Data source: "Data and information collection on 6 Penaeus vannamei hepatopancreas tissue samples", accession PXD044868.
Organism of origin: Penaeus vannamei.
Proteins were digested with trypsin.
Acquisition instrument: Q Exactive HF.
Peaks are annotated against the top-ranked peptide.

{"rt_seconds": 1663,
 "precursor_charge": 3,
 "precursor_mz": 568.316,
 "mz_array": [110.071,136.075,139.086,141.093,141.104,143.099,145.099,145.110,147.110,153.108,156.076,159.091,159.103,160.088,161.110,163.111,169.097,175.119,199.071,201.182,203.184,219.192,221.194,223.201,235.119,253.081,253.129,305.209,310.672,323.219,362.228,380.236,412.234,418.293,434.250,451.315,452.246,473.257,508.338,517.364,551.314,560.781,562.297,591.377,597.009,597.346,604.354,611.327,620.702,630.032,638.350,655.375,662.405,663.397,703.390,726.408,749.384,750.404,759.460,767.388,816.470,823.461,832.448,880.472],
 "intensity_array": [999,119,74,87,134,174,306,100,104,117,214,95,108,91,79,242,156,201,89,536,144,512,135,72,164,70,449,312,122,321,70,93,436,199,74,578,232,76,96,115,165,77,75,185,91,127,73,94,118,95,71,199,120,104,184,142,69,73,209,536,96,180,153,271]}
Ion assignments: 451.315 y1; 655.375 y3; 726.408 y4; 823.461 y5; 412.234 y5^2; 452.246 b1; 551.314 b2; 638.350 b3; 767.388 b4; 880.472 b5; 591.377 y3-64; 759.460 y5-64; 380.236 y5-64^2; 703.390 b4-64; 749.384 b4-18; 816.470 b5-64; 305.209 tag ion
Best hit: (itraq8)-M(ox)VSELPAGM(ox)K(itraq8)
Assignment confidence: almost certain
Molecular formula: C59[13C]14H127N17[15N]2O22S2
Explained intensity: 34%
Source protein: Laminin subunit alpha (C7M84_002668, A0A423TQC0)
Residues: 1038-1047
Stretches of unproven order: G8-M9